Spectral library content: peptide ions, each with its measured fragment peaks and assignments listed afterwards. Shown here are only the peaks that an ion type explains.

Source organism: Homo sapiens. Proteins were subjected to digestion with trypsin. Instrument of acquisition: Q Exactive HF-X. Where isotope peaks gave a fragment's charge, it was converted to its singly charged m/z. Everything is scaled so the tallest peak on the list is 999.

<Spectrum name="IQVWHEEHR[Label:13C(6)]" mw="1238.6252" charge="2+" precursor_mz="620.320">
<masses>225.123 242.150 318.199 324.145 341.220 441.705 447.244 450.215 576.282 713.343 882.397 899.423 922.437 998.492 1109.532 1126.554</masses>
<heights>107 613 229 47 134 36 102 126 194 743 36 723 40 999 374 165</heights>
<ann>"b2-NH3" "b2" "y2" "internal WH" "b3" "y6-NH3++" "y3" "y6++" "y4" "y5" "y6-NH3" "y6" "b7" "y7" "y8-NH3" "y8"</ann>
</Spectrum>
Confidence: 0.99

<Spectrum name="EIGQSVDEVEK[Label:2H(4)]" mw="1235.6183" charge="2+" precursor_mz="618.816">
<masses>201.124 215.139 225.124 229.119 243.134 245.077 262.170 273.119 280.182 282.145 299.171 344.144 379.249 410.204 431.178 473.187 489.242 497.240 508.292 605.314 623.318 722.388 809.420 919.473 920.452 937.478 977.475 994.500</masses>
<heights>36 999 218 65 111 60 95 42 115 66 171 93 98 58 75 39 77 35 157 49 446 270 838 90 144 42 127 976</heights>
<ann>"internal EV-CO" "a2" "b2-H2O" "internal EV" "b2" "internal DE" "y2-H2O" "internal GQS" "y2" "b3-H2O" "internal IGQ" "internal VDE" "y3" "b4-H2O" "internal SVDE" "internal DEVE" "y9-NH3++" "b5-H2O" "y4" "y5-H2O" "y5" "y6" "y7" "y8-H2O" "y8-NH3" "y8" "y9-NH3" "y9"</ann>
</Spectrum>
Confidence: 0.99